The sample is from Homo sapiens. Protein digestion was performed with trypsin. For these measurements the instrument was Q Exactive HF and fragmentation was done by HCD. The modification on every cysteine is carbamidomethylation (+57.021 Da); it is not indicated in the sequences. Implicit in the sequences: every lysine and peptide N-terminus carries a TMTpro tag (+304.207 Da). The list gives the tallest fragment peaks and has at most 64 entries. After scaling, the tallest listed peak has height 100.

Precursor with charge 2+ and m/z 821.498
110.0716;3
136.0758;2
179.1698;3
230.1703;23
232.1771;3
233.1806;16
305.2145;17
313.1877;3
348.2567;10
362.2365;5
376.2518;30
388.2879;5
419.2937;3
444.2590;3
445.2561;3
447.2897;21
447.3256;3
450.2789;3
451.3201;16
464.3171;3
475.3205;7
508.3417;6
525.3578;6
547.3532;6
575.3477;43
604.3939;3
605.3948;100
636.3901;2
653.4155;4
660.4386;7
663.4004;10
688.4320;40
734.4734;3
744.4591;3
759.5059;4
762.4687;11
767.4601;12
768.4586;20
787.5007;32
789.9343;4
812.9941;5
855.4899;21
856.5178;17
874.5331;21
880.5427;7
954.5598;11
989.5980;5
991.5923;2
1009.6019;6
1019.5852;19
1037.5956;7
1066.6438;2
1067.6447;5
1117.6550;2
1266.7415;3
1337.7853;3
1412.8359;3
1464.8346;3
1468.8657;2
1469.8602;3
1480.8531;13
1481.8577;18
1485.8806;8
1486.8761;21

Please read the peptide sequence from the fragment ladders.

With a charge of 2+, the precursor at m/z 821.498 amounts to 1640.981 Da as a neutral molecule.

Reading from the C-terminal end, the y series starts at water plus a proton (19.018):
y1 451.3201: +432.3023 = K(+304.21)
y2 508.3417: +57.0216 = G
y3 605.3948: +97.0531 = P
y4 768.4586: +163.0638 = Y
y5 855.4899: +87.0313 = S
y6 954.5598: +99.0699 = V
y7 1067.6447: +113.0849 = L/I
y9 1266.7415: +199.0968 = a gap that fits A + Q (order open)
From the last y ion up to MH+: 375.25 = A with the terminal +304.21

b-ion series, N-terminus onward, starting at 1.007 (a proton):
b1 376.2518: +375.2445 = A with the terminal +304.21
b2 447.2897: +71.0379 = A
b3 575.3477: +128.0580 = Q
b4 688.4320: +113.0843 = L/I
b5 787.5007: +99.0687 = V
b6 874.5331: +87.0324 = S
b7 1037.5956: +163.0625 = Y
Gap from the last b ion to MH+ - H2O: 586.38 = a gap that this step does not resolve

matched_peptide = AAQLVSYPGK; calculated_mass = 1640.975 Da. Telling L from I takes more than these masses.

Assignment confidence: 0.99
Marked peaks: {"y3": 605.3948, "b3": 575.3477, "b4": 688.4320, "b5": 787.5007, "b1": 376.2518, "b6": 874.5331, "y5": 855.4899, "b2": 447.2897, "y4": 768.4586, "b7-H2O": 1019.5852, "b6-H2O": 856.5178, "intact tag": 305.2145, "y1": 451.3201, "y6": 954.5598, "a1": 348.2567, "b7": 1037.5956, "a4": 660.4386, "a3": 547.3532, "a7": 1009.6019, "y2": 508.3417, "y7": 1067.6447, "a5": 759.5059, "y9": 1266.7415, "int(AQL)": 313.1877, "a2": 419.2937, "Imm-Y": 136.0758}